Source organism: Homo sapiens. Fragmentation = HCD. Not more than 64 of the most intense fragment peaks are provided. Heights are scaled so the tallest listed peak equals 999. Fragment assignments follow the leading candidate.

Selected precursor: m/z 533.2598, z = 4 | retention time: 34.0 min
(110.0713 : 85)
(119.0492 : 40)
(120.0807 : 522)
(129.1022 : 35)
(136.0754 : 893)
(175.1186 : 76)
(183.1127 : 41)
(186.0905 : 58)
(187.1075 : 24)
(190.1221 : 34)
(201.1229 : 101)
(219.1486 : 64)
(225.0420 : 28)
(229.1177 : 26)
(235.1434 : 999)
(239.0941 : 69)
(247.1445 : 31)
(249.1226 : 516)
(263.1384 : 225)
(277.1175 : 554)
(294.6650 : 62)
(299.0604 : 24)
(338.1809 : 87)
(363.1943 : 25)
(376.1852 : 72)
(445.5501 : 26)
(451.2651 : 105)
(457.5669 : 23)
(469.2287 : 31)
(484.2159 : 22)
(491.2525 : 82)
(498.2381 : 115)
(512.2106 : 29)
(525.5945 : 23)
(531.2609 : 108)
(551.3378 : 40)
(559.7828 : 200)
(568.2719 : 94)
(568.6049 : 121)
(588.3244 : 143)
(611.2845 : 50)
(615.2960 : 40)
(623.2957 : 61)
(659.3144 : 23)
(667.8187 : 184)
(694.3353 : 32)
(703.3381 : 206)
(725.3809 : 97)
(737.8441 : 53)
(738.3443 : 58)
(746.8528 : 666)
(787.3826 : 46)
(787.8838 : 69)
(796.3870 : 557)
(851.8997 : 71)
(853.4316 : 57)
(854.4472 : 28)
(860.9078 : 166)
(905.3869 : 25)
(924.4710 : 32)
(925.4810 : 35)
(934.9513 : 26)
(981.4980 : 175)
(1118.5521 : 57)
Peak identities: [(175.1186, "y1+ +R"), (338.1809, "y2+ +Y"), (451.2651, "y3+ +I"), (588.3244, "y4+ +H"), (294.6650, "y4++"), (725.3809, "y5+ +H"), (363.1943, "y5++"), (853.4316, "y6+ +Q"), (924.4710, "y7+ +A"), (981.4980, "y8+ +G"), (491.2525, "y8++"), (1118.5521, "y9+ +H"), (559.7828, "y9++"), (667.8187, "y11++ +SE"), (445.5501, "y11+++"), (703.3381, "y12++ +A"), (469.2287, "y12+++"), (746.8528, "y13++ +S"), (498.2381, "y13+++"), (531.2609, "y14+++ +V"), (860.9078, "y15++ +E"), (623.2957, "y16+++ +F"), (263.1384, "b2+ +YV"), (796.3870, "b7+"), (615.2960, "y10-H2O++"), (694.3353, "y12-H2O++"), (737.8441, "y13-H2O++"), (738.3443, "y13-NH3++"), (787.3826, "y14-H2O++"), (851.8997, "y15-H2O++"), (235.1434, "a2+"), (187.1075, "int VS"), (201.1229, "int EV-CO"), (219.1486, "int VF-CO"), (229.1177, "int EV"), (247.1445, "int VF"), (249.1226, "int FE-CO"), (277.1175, "int FE"), (376.1852, "int VFE"), (110.0713, "immonium H"), (120.0807, "immonium F"), (136.0754, "immonium Y"), (787.8838, "y14-H2O++ isotope"), (925.4810, "y7+ isotope")]
Call: YVFEVSASEHGAQHHIYR (99%)
Modified residues: none
Precursor error: +1.0 ppm
Bond coverage: 15 of 17
Source protein: Transcriptional enhancer factor TEF-3 (TEAD4, Q15561)
Protein's organism: Homo sapiens
Order not fixed by the main ion series: Y1-V2, S8-E9